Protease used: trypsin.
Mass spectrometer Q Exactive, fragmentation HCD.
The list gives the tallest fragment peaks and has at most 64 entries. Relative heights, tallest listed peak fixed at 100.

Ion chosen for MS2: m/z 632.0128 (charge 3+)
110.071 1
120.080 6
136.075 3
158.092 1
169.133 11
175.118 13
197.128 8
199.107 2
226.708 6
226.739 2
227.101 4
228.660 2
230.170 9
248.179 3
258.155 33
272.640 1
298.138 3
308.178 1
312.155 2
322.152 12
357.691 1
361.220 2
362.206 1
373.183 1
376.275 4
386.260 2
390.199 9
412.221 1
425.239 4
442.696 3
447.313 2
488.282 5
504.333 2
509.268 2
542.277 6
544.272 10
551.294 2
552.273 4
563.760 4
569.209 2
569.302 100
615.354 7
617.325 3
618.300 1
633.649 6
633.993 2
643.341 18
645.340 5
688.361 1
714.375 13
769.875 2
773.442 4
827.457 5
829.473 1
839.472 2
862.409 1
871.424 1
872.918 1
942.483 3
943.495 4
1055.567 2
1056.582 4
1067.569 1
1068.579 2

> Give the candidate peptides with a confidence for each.
- (+229.16)-C(+57.02)PGVPVIDLPEAIER (secure, 99%)

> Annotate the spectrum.
y1-17 158.092 | internal VP-28 169.133 | y1 175.118 | internal VP 197.128 | internal PE-28 199.107 | internal PE 227.101 | intact tag 230.170 | internal PEA 298.138 | y6^2 357.691 | a1 362.206 | b1 390.199 | internal PVID 425.239 | y4 488.282 | b3 544.272 | a4 615.354 | y5 617.325 | b4 643.341 | y6 714.375 | y7 827.457 | y8 942.483 | y9 1055.567 | b8 1067.569

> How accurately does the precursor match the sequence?
Calculated m/z 632.0150 implies an error of -3.5 ppm.